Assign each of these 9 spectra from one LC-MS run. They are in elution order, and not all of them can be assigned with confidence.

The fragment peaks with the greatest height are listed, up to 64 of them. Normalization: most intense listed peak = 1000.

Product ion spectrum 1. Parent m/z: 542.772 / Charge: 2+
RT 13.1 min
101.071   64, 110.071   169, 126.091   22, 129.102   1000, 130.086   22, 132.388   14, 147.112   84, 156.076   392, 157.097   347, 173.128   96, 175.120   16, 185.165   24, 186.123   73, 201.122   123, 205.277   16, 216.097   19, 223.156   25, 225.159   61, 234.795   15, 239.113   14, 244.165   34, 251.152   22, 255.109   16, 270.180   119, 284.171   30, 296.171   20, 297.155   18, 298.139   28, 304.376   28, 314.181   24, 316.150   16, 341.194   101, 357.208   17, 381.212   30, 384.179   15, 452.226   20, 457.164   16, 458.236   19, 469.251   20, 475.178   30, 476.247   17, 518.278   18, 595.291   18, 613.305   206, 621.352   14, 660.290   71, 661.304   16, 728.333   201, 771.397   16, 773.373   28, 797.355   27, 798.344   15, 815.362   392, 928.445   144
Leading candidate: GVLSDGSQGKH (confidence 98%)
Monoisotopic mass: 1083.5309 Da
Interpreted peaks: 129.102: a_2 | 156.076: y_1 | 815.362: y_8 | 157.097: b_2 | 613.305: y_6 | 728.333: y_7 | 110.071: imm(H) | 928.445: y_9 | 201.122: internal LS | 270.180: b_3 | 341.194: y_3 | 173.128: internal LS-CO | 186.123: internal GK | 101.071: imm(Q) | 284.171: y_2 | 298.139: internal LSD-H2O | 797.355: y_8-H2O | 314.181: internal QGK | 452.226: y_4-NH3 | 469.251: y_4 | 216.097: internal SQ | 595.291: y_6-H2O | 316.150: internal LSD | 798.344: y_8-NH3

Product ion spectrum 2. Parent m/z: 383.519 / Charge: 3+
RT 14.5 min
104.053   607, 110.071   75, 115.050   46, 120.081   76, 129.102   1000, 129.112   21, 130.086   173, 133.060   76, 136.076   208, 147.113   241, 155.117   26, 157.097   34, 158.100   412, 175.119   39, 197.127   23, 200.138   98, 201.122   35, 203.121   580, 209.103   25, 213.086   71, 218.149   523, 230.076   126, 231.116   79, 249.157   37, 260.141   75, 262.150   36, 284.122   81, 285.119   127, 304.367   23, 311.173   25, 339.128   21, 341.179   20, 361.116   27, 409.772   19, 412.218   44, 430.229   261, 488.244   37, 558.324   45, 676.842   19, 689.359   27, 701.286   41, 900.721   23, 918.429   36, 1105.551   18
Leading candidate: MVGGDMKPDAK (confidence 95%)
Monoisotopic mass: 1147.5366 Da; From protein: Uncharacterized protein (PCOR1329_LOCUS85755, A0ABN9YIH1)
Interpreted peaks: 129.102: y_1-H2O | 104.053: imm(M) | 203.121: a_2 | 218.149: y_2 | 430.229: y_4 | 147.113: y_1 | 130.086: y_1-NH3 | 230.076: internal GGD | 200.138: y_2-H2O | 284.122: internal PDA | 231.116: b_2 | 260.141: a_3 | 213.086: internal PD | 115.050: internal GG | 558.324: y_5 | 412.218: y_4-H2O | 918.429: y_9 | 201.122: y_2-NH3 | 157.097: internal VG | 689.359: y_6 | 361.116: internal GGDM | 341.179: internal KPD

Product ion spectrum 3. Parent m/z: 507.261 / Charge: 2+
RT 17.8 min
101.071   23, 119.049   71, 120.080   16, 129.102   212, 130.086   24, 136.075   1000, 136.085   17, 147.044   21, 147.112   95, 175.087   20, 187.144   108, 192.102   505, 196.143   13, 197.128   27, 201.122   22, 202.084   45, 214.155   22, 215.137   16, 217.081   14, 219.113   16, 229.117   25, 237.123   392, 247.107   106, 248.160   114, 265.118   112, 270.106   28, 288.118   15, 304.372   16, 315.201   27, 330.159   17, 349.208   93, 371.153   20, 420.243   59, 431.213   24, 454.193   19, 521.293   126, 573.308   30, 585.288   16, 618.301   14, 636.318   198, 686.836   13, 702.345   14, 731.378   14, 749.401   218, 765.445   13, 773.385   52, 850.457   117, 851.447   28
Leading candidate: YTRDVMTK (confidence 40%)
Interpreted peaks: 136.075: imm(Y) | 237.123: a_2 | 749.401: y_6 | 129.102: y_1-H2O | 248.160: y_2 | 265.118: b_2 | 247.107: b_2-H2O | 147.112: y_1 | 130.086: y_1-NH3 | 731.378: y_6-H2O

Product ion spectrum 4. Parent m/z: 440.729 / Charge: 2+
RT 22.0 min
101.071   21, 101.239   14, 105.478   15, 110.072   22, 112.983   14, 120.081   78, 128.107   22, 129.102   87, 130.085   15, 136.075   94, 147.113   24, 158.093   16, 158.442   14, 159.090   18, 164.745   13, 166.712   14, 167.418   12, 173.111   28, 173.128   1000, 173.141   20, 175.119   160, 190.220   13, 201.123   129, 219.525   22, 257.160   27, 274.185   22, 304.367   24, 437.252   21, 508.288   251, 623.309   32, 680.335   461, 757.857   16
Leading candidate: SLGDAYVR (confidence 95%)
Monoisotopic mass: 879.4450 Da; From protein: Succinate dehydrogenase assembly factor 3 (PCOR1329_LOCUS74898, A0ABN9XEL4)
Interpreted peaks: 173.128: a_2 | 680.335: y_6 | 508.288: y_4 | 175.119: y_1 | 201.123: b_2 | 136.075: imm(Y) | 623.309: y_5 | 257.160: y_2-NH3 | 274.185: y_2 | 437.252: y_3 | 158.093: y_1-NH3

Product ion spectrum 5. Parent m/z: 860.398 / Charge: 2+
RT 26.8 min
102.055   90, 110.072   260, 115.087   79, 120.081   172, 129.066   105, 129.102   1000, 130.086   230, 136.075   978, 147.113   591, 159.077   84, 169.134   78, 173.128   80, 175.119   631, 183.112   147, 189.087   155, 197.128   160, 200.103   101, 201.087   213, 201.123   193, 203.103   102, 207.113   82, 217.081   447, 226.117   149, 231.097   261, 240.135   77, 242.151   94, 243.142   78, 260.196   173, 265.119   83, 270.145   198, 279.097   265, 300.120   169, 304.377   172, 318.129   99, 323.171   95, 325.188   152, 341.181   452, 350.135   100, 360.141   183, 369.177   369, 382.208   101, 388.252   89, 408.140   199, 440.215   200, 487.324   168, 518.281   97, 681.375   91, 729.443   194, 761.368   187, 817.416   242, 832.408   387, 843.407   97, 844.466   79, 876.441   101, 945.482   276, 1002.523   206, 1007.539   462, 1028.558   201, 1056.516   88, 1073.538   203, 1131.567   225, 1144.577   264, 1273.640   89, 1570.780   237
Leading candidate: SETEEAQLANEEELK (confidence 99%)
Monoisotopic mass: 1718.7847 Da; From protein: NADP-dependent oxidoreductase domain-containing protein (PCOR1329_LOCUS298, A0ABN9P765)
Interpreted peaks: 129.102: y_1-H2O | 147.113: y_1 | 217.081: b_2 | 832.408: y_7 | 945.482: y_8 | 1144.577: y_10 | 130.086: y_1-NH3 | 1073.538: y_9 | 761.368: y_6 | 360.141: internal ETE | 260.196: y_2 | 300.120: b_3-H2O | 189.087: a_2 | 318.129: b_3 | 518.281: y_4 | 102.055: imm(E) | 1273.640: y_11 | 1056.516: y_9-NH3

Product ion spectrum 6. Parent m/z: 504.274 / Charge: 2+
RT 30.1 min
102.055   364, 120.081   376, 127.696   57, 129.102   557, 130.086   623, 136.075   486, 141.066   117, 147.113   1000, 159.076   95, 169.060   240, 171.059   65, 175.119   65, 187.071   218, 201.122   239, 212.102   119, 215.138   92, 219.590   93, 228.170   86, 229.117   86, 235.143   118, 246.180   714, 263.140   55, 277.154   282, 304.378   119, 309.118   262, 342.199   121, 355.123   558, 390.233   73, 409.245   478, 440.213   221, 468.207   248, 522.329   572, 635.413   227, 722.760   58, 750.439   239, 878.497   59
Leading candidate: EGADILYVK (confidence 99%)
Monoisotopic mass: 1006.5335 Da; From protein: Peptidase S49 domain-containing protein (PCOR1329_LOCUS81109, A0ABN9Y263)
Interpreted peaks: 147.113: y_1 | 246.180: y_2 | 130.086: y_1-NH3 | 522.329: y_4 | 355.123: b_4-H2O | 129.102: y_1-H2O | 136.075: imm(Y) | 409.245: y_3 | 102.055: a_1 | 277.154: internal LY | 468.207: b_5-H2O | 169.060: b_2-H2O | 201.122: internal DI-CO | 750.439: y_6 | 635.413: y_5 | 187.071: b_2 | 235.143: internal YV-CO | 159.076: a_2 | 229.117: internal DI | 228.170: y_2-H2O | 878.497: y_8 | 263.140: internal YV

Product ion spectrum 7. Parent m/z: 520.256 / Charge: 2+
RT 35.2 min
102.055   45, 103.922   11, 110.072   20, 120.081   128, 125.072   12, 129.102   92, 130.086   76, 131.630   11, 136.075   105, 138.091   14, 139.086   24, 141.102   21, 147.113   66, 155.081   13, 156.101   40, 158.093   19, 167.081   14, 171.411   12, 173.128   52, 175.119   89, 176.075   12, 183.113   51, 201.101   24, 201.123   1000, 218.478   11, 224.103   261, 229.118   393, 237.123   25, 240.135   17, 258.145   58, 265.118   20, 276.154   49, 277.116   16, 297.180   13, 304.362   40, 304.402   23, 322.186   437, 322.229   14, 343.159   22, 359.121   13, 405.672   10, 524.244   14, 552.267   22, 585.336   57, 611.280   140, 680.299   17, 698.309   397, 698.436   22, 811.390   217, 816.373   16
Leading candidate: DLLSSSDFR (confidence 95%)
Monoisotopic mass: 1038.4982 Da; From protein: GUN4-like domain-containing protein (PCOR1329_LOCUS51696, A0ABN9UW68)
Interpreted peaks: 201.123: a_2 | 322.186: y_2 | 698.309: y_6 | 229.118: b_2 | 811.390: y_7 | 611.280: y_5 | 120.081: imm(F) | 175.119: y_1 | 158.093: y_1-NH3 | 680.299: y_6-H2O | 524.244: y_4

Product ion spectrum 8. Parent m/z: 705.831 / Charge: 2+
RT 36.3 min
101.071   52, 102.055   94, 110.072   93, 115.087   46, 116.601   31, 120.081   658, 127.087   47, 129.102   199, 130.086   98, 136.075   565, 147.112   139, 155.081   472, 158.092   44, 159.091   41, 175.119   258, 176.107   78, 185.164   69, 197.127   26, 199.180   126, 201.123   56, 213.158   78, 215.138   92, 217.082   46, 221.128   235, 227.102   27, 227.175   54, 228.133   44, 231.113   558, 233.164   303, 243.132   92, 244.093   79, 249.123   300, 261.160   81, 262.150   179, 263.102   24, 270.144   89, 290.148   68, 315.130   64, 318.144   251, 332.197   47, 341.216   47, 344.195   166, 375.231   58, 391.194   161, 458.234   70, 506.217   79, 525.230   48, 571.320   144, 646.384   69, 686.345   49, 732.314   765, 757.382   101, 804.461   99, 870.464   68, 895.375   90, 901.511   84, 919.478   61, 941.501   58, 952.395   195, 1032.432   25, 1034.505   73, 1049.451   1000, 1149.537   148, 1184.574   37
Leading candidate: FTIPGYPEDESR (confidence 99%)
Monoisotopic mass: 1409.6463 Da; From protein: Eukaryotic translation initiation factor 4E (PCOR1329_LOCUS72948, A0ABN9X313)
Interpreted peaks: 1049.451: y_9 | 732.314: y_6 | 120.081: imm(F) | 136.075: imm(Y) | 231.113: b_2-H2O | 155.081: internal PG | 249.123: b_2 | 175.119: y_1 | 318.144: internal PGY | 221.128: a_2 | 952.395: y_8 | 262.150: y_2 | 344.195: b_3-H2O | 391.194: y_3 | 102.055: imm(E) | 215.138: internal TI | 895.375: y_7 | 506.217: y_4 | 525.230: y_9 2+ | 127.087: internal PG-CO | 217.082: internal ES | 158.092: y_1-NH3 | 227.102: internal PE | 197.127: internal TI-H2O | 1032.432: y_9-NH3

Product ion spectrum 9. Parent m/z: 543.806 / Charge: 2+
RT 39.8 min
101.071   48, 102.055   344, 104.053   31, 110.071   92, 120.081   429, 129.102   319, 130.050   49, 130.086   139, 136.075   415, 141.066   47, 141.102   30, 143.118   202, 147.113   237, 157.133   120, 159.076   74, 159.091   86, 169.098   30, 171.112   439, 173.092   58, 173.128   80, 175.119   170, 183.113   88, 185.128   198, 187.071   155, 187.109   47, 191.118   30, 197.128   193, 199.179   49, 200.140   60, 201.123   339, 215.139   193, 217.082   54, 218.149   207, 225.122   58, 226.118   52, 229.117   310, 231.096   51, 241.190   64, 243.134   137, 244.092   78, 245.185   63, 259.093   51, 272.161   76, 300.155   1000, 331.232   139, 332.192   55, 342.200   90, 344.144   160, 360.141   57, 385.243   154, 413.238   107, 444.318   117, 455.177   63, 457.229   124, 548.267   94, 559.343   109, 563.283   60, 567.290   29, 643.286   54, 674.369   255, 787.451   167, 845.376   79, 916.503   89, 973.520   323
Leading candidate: LGEIDDILAK (confidence 99%)
Monoisotopic mass: 1085.5968 Da; From protein: Rhodanese domain-containing protein (PCOR1329_LOCUS43293, A0ABN9TXI8)
Interpreted peaks: 300.155: b_3 | 171.112: b_2 | 102.055: imm(E) | 201.123: y_2-NH3 | 973.520: y_9 | 129.102: y_1-H2O | 229.117: internal ID | 674.369: y_6 | 147.113: y_1 | 218.149: y_2 | 143.118: a_2 | 185.128: internal LA | 215.139: internal EI-CO | 787.451: y_7 | 344.144: internal IDD | 187.071: internal GE | 385.243: a_4 | 331.232: y_3 | 130.086: y_1-NH3 | 243.134: internal EI | 457.229: internal IDDI | 157.133: internal LA-CO | 444.318: y_4 | 559.343: y_5 | 413.238: b_4 | 342.200: internal DIL | 916.503: y_8 | 272.161: a_3 | 159.076: internal GE-CO | 200.140: y_2-H2O | 225.122: internal EI-H2O | 643.286: b_6

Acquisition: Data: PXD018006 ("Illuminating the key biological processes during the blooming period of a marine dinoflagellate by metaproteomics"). The sample was prepared from Prorocentrum donghaiense. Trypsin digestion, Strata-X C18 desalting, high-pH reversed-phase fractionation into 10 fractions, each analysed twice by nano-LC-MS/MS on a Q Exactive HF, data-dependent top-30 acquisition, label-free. Sample details: material: cells (field phytoplankton); setting: coastal sea, dinoflagellate bloom area; extract: tryptic peptides, high-pH reversed-phase fraction. The protease here was trypsin. MS/MS on Q Exactive HF, fragmentation by HCD.